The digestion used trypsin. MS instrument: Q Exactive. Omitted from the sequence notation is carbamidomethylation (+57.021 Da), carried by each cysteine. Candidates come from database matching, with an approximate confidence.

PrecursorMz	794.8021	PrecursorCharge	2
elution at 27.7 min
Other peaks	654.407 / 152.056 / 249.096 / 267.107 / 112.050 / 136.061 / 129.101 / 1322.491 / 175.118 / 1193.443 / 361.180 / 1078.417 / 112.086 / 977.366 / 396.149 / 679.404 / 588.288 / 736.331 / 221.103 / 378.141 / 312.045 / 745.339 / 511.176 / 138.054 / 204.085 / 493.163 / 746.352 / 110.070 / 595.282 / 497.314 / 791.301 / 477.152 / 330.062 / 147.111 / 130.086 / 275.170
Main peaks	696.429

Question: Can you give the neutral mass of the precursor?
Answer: Using (m/z − 1.00728) × 2, the mass is 1587.590 Da.

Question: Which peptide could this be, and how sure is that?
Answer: EHEDTGEEGEDGER
Match confidence: very high

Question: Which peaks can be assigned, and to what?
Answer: 249.096: b2-H2O, 267.107: b2, 1322.491: y12, 175.118: y1, 1193.443: y11, 361.180: y3, 1078.417: y10, 112.086: imm R-NH3, 977.366: y9, 396.149: b3, 378.141: b3-H2O, 511.176: b4, 493.163: b4-H2O, 110.070: imm H, 791.301: y7

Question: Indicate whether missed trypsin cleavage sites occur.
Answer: Missed sites: 0.